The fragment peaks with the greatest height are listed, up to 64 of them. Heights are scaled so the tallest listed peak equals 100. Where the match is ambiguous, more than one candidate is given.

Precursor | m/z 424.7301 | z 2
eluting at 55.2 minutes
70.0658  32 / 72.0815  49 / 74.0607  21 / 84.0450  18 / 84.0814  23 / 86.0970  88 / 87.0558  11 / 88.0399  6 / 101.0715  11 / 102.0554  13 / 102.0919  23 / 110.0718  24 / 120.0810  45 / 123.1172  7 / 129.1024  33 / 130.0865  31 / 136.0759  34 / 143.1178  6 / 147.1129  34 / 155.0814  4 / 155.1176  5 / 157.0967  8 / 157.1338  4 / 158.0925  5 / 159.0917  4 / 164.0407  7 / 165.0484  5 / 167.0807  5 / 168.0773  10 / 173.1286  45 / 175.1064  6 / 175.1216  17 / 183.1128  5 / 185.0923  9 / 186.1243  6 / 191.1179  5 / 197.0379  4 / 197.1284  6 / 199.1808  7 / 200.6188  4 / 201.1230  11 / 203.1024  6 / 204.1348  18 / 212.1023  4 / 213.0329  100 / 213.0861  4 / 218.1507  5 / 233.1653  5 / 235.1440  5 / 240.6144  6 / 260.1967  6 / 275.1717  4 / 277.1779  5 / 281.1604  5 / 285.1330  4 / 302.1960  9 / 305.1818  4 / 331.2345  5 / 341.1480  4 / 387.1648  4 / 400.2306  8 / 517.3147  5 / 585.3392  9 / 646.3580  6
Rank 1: TTEWAIK, 0.99
Chemical formula: C39H61N9O12
Monoisotopic mass: 847.4440 Da
Precursor error: +2.0 ppm
Explained intensity: 34%
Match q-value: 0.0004
From protein: Putative UDP-glucuronosyltransferase ugt-46 (ugt-46, Q10941)
Protein positions: 463-469
Neutral mass: 847.446 Da
Residues the ladder does not order: none
Annotation:
immonium L/I	86.10
y1+	147.11
y1-H2O+	129.10
y1-NH3+	130.09
immonium K-NH3	84.08
a1+	74.06
immonium E-H2O	84.05
immonium E	102.06
b2-H2O+	185.09
y2+	260.20
a2+	175.11
b2+	203.10
y5+	646.36
y3+	331.23
y4+	517.31
immonium W	159.09
internal EWA	387.16

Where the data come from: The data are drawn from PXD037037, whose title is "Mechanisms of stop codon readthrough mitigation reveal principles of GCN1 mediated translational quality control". Species in the dataset: Caenorhabditis elegans and Homo sapiens. The proteins underwent trypsin digestion. Fragmentation by HCD; spectra measured on Q Exactive HF.